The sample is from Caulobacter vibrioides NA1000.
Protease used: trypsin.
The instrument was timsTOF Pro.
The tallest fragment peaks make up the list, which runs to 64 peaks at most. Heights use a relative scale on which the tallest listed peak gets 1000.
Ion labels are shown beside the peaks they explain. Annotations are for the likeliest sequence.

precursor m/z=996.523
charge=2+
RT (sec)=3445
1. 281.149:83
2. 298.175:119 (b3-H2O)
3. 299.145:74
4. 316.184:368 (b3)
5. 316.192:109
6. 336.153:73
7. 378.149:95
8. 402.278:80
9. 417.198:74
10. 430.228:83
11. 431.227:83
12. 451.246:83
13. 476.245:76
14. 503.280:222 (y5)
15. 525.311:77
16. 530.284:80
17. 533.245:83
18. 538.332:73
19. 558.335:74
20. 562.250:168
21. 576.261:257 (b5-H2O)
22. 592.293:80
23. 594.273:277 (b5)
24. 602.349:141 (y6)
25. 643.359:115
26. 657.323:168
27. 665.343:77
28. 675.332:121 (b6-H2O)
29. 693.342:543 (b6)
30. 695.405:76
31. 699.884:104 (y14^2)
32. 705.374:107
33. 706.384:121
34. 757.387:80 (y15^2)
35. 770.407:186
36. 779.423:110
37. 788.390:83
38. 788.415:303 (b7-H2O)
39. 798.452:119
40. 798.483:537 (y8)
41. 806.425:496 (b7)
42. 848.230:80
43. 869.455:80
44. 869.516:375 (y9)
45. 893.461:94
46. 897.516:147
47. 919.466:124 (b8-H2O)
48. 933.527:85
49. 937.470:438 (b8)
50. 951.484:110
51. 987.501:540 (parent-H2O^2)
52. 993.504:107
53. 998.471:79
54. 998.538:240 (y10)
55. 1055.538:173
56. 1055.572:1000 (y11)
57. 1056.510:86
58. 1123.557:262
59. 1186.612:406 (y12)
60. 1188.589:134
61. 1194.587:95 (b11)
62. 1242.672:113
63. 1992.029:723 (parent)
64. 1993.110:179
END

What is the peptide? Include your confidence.
TTLYDVLMGEAPVVDAAVK
Match probability: 99%